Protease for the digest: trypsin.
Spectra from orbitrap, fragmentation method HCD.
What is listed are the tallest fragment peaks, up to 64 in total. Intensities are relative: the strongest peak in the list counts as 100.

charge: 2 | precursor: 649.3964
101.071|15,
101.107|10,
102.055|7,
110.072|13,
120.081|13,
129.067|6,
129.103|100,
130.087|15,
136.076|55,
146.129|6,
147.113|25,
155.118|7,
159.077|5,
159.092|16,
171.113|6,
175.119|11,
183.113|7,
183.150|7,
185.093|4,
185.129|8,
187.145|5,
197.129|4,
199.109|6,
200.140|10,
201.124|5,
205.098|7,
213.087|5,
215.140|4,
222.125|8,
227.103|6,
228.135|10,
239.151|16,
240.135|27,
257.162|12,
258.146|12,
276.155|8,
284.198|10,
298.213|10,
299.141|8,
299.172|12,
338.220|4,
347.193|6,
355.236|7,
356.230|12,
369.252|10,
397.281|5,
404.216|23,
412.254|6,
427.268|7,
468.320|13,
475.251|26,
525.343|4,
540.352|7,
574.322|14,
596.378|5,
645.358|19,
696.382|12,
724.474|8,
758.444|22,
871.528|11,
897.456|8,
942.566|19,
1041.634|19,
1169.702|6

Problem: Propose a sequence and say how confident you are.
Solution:
  KQVAILAVAGAEK (prob. 0.99)

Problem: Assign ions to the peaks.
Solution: 101.07: Imm-Q; 101.11: a1; 102.06: Imm-E; 129.07: int AG; 129.10: y1-H2O; 130.09: y1-NH3; 147.11: y1; 171.11: int VA; 185.13: int AI; 200.14: int QV-CO; 228.14: int QV; 239.15: b2-H2O; 240.14: b2-NH3; 257.16: b2; 258.15: y2-H2O; 276.16: y2; 284.20: int VAI; 298.21: int AIL; 299.17: int QVA; 338.22: b3-H2O; 347.19: y3; 355.24: int LAVA; 356.23: b3; 369.25: int AILA; 397.28: int VAIL; 404.22: y4; 412.25: int QVAI; 427.27: b4; 475.25: y5; 540.35: b5; 574.32: y6; 645.36: y7; 724.47: b7; 758.44: y8; 871.53: y9; 942.57: y10; 1041.63: y11; 1169.70: y12

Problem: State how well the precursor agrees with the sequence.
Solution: Calculation gives m/z 649.3955, hence an error of +1.3 ppm.

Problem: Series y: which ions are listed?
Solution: y1, y2, y3, y4, y5, y6, y7, y8, y9, y10, y11 and y12.

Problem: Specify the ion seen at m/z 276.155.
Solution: The peak at m/z 276.155 is y2: the last 2 residues (EK), charge 1+.